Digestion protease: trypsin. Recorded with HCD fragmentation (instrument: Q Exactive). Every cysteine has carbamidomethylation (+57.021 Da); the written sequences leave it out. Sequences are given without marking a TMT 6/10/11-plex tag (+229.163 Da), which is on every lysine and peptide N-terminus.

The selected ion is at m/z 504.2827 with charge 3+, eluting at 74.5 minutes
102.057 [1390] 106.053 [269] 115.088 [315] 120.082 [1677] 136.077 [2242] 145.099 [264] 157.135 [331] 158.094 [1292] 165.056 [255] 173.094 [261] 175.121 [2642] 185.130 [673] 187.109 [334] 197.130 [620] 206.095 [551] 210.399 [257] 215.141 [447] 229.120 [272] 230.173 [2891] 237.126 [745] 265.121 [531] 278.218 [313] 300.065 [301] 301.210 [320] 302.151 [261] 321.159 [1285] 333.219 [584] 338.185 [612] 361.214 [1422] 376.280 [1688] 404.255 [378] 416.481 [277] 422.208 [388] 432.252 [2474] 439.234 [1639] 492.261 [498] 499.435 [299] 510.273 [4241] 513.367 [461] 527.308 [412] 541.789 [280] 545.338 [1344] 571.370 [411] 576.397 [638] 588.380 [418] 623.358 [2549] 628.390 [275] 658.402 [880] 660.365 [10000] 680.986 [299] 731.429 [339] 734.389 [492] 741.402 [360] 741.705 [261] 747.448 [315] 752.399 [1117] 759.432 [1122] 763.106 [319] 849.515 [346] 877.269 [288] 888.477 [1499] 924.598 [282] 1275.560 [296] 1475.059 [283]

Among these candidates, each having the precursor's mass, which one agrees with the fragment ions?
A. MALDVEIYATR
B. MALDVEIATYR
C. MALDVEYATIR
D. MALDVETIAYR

Answer: B (MALDVEIATYR).

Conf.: very strong
Interpreted peaks:
102.057 imm(E)
136.077 imm(Y)
145.099 int AT-CO
157.135 int AL-CO
158.094 y1-NH3
173.094 int AT
175.121 y1
185.130 int AL
229.120 int LD
230.173 intact tag
237.126 int TY-CO
265.121 int TY
321.159 y2-NH3
333.219 a1
338.185 y2
361.214 b1
404.255 a2
422.208 y3-NH3
432.252 b2
439.234 y3
492.261 y4-H2O
510.273 y4
545.338 b3
623.358 y5
660.365 b4
734.389 y6-H2O
752.399 y6
759.432 b5
888.477 b6